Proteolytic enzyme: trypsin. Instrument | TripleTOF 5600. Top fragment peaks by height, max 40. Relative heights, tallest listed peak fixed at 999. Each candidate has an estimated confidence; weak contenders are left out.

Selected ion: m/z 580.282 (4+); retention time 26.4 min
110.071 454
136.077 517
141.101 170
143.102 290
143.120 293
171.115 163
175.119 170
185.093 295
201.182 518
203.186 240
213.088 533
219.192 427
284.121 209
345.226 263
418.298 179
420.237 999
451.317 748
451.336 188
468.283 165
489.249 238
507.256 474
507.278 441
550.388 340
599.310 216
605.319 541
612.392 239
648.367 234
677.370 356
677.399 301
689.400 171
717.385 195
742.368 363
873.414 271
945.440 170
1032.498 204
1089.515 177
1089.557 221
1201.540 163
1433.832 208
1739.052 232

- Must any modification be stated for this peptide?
  Yes, it is modified: an iTRAQ 8-plex tag on the N-terminus and deamidation on N1.

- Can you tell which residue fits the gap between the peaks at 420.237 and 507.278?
  gap=87.041; residue=serine (S); residue mass=87.032

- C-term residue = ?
  R, arginine.

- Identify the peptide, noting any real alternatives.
  [+304.2054]-N[+0.9840]SIGIDDPDAAAMHMEIGR
Confidence: confident

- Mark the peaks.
  110.071 imm. H, 175.119 y1, 345.226 y3, 420.237 b1, 507.278 b2, 605.319 y5, 677.370 b4, 742.368 y6, 873.414 y7, 1201.540 y11

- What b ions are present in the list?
  b1, b2 and b4.